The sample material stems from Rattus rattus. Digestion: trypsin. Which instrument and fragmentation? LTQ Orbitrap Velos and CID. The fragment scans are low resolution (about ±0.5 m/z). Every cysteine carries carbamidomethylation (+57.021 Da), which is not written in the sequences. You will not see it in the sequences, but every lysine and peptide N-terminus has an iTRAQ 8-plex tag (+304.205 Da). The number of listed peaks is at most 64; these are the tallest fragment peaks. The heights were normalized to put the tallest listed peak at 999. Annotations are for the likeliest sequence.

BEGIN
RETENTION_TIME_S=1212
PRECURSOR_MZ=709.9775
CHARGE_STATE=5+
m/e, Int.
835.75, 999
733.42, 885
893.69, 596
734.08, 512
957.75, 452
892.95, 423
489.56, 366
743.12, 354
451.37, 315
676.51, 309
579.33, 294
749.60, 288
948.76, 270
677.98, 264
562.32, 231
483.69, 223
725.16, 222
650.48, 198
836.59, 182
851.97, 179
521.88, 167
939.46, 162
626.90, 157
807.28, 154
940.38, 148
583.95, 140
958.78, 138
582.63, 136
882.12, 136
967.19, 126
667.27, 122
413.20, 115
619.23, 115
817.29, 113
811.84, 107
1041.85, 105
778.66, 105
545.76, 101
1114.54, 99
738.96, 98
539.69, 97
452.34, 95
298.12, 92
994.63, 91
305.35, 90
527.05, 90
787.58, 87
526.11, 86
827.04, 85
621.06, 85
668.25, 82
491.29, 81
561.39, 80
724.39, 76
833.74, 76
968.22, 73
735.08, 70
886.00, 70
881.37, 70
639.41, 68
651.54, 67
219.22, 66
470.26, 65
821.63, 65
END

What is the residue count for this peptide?
The peptide has 23 residues.

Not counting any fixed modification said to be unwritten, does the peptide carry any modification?
None.

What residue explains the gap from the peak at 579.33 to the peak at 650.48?
Between the peaks lies a gap of 71.15, matching alanine (A), for which the residue mass is 71.04.

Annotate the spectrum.
451.37 y1 +K
579.33 y2 +Q
650.48 y3 +A
778.66 y4 +Q
893.69 y5 +D
994.63 y6 +T
749.60 y8^2+ +AK
835.75 y10^2+ +GD
892.95 y11^2+ +N
491.29 b2 +AD
562.32 b3 +A
583.95 b6^2+ +GKD
676.51 b8^2+ +AN
733.42 b9^2+ +N
882.12 b12^2+ +PAE
561.39 y2-H2O
619.23 b4 or b7^2+
452.34 y1 M+1
651.54 y3 M+1

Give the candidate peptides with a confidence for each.
  ADAGKDANNPAENGDAKTDQAQK, 90%

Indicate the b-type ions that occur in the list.
b2, b3, b6, b8, b9 and b12.